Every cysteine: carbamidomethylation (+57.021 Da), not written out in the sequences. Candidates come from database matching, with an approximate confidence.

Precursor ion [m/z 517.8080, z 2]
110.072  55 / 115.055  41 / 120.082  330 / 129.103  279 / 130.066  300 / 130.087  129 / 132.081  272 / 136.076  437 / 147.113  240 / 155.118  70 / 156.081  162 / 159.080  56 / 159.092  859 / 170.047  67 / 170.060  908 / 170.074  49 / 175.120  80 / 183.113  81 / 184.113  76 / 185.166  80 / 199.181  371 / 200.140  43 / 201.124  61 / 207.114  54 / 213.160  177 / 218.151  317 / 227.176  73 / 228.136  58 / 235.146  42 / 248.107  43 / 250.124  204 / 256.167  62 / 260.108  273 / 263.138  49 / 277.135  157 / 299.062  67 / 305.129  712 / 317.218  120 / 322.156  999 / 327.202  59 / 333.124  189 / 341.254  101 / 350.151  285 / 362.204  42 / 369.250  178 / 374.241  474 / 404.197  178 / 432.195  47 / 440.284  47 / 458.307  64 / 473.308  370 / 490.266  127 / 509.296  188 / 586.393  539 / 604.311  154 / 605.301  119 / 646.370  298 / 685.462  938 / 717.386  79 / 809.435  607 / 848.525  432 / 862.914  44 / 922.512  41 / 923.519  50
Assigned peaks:
129.103 y1-H2O
130.087 y1-NH3
136.076 Y immonium
147.113 y1
159.092 W immonium
185.166 internal VL-CO
200.140 y2-H2O
201.124 y2-NH3
213.160 internal VL
218.151 y2
228.136 internal GVA
235.146 internal YV-CO
256.167 internal VGV
263.138 internal YV
317.218 y3
322.156 a2
327.202 internal VGVA
350.151 b2
369.250 internal VLVG
374.241 y4
473.308 y5
509.296 prec-NH3^2
586.393 y6
685.462 y7
848.525 y8
Top candidate: WYVLVGVAK
Assignment confidence: almost certain
Modifications: none
Elemental formula: C52H79N11O11
From protein: Splicing factor 3B subunit 3 (SF3B3, Q15393)
Precursor neutral mass: 1033.601 Da

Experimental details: Sample from Homo sapiens. Ion dissociation was performed by HCD.